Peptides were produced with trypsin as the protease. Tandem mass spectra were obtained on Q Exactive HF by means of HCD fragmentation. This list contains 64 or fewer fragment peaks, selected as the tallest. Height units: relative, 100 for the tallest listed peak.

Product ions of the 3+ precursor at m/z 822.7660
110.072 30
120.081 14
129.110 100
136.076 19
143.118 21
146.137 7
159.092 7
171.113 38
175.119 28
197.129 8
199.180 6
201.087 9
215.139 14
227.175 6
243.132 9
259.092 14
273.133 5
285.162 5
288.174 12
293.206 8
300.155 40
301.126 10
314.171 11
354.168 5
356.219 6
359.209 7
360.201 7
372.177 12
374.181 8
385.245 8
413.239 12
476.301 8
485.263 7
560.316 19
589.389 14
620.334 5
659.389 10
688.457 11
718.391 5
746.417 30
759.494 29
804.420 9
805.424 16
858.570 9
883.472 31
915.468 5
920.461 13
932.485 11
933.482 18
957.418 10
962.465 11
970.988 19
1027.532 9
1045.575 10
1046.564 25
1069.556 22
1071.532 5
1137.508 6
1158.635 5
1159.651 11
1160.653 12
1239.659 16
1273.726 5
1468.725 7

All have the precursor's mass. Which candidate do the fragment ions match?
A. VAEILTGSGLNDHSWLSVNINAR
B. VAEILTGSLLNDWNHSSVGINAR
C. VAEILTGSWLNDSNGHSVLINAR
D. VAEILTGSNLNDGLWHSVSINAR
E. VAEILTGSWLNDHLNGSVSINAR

D fits best. b and y ions matched in the spectrum: 8 for A, 8 for B, 8 for C, 16 for D and 11 for E.

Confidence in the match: 0.99
Annotated peaks:
- imm(H), 110.07
- a2, 143.12
- imm(W), 159.09
- b2, 171.11
- y1, 175.12
- int(LT-H2O), 197.13
- int(IL-CO), 199.18
- int(AE), 201.09
- int(LT), 215.14
- int(IL), 227.18
- int(EI), 243.13
- b3, 300.16
- int(AEI), 314.17
- int(EIL), 356.22
- y3, 360.20
- a4, 385.25
- b4, 413.24
- y5, 560.32
- y11 2+, 620.33
- y6, 659.39
- y7, 746.42
- y8, 883.47
- y17 2+, 920.46
- y18-NH3 2+, 962.47
- y18 2+, 970.99
- y19 2+, 1027.53
- y9, 1069.56
- y11, 1239.66
- y13, 1468.73